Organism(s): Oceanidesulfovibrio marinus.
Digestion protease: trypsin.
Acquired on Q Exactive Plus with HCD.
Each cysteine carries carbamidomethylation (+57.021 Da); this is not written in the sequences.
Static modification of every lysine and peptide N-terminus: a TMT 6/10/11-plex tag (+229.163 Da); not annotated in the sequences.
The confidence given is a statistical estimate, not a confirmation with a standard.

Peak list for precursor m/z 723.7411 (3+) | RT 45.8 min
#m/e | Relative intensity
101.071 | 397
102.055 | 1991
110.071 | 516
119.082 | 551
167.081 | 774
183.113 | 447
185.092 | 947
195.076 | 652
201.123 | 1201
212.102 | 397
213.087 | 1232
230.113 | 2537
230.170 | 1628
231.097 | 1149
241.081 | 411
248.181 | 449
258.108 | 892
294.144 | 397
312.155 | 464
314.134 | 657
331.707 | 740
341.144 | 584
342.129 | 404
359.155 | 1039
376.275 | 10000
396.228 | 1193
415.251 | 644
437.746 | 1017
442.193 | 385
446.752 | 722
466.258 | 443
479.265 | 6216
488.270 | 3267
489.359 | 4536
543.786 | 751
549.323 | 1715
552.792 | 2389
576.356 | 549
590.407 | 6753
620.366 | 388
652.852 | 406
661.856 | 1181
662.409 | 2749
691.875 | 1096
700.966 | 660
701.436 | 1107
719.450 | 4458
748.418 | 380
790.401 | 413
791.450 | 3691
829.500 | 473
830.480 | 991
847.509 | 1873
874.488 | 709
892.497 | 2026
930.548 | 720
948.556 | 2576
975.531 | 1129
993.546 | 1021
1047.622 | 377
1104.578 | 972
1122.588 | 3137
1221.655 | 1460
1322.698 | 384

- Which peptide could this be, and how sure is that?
  ATFLETTEVTQETLK (prob. 0.99)

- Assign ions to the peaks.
  y1 at 376.28, y2 at 489.36, y3 at 590.41, y4 at 719.45, y5 at 847.51, y6 at 948.56, y7 at 1047.62, b3 at 549.32, b4 at 662.41, b5 at 791.45, b6 at 892.50, b7 at 993.55, b8 at 1122.59, b9 at 1221.66, b10 at 1322.70, y4-H2O at 701.44, y5-H2O at 829.50, y5-NH3 at 830.48, y5-H2O^2 at 415.25, y6-H2O at 930.55, b6-H2O at 874.49, b7-H2O at 975.53, b8-H2O at 1104.58, int VT-H2O at 183.11, int VT at 201.12, int TQ-H2O at 212.10, int ET-H2O at 213.09, int TQ at 230.11, int ET at 231.10, int QE at 258.11, int TQE-H2O at 341.14, int TQE at 359.16, immonium Q at 101.07, immonium E at 102.06, whole tag at 230.17

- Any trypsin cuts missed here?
  Missed sites: 0.